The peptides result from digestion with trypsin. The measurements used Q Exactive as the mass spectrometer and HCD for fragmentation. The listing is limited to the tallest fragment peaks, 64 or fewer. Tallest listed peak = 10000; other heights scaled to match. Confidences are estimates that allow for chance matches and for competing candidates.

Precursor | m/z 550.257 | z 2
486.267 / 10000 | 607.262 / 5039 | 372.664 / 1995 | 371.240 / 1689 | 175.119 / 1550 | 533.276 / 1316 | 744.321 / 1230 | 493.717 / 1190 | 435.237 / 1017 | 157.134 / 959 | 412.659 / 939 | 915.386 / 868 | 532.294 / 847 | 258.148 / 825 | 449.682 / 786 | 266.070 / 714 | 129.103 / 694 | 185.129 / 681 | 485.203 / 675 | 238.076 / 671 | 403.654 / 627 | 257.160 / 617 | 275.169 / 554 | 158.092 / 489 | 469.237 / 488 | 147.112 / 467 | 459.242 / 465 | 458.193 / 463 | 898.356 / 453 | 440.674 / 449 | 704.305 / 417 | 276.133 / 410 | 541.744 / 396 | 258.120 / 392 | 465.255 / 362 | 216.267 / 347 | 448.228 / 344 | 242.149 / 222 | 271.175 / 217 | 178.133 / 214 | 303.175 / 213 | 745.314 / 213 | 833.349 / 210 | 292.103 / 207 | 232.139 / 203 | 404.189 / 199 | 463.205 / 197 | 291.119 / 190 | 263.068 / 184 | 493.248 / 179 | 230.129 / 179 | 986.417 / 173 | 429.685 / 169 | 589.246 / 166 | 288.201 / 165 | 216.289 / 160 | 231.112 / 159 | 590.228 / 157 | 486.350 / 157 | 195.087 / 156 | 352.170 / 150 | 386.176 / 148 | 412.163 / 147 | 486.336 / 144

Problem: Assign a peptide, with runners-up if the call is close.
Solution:
* LAGNHGSC[+57.0215]AGR (confidence 0.99)

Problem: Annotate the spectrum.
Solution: 175.12 y1, 232.14 y2, 303.18 y3, 463.21 y4, 607.26 y6, 744.32 y7, 372.66 y7^2+, 429.69 y8^2+, 915.39 y9, 458.19 y9^2+, 986.42 y10, 493.72 y10^2+, 185.13 b2, 242.15 b3, 493.25 b5, 158.09 y1-NH3, 589.25 y6-H2O, 590.23 y6-NH3, 898.36 y9-NH3, 449.68 y9-NH3^2+, 485.20 y10-NH3^2+, 157.13 a2, 465.26 a5, 541.74 prec-NH3^2+

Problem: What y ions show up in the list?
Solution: y1, y2, y3, y4, y6, y7, y8, y9 and y10.

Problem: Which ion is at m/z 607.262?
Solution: What appears at m/z 607.262 is y6, namely the last 6 residues (GSCAGR), charge 1+.

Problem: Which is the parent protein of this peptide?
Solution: Putative DMBT1-like protein (Cdcp3, Q8BZE1), residues 146 to 156.

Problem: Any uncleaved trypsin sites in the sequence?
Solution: There are none.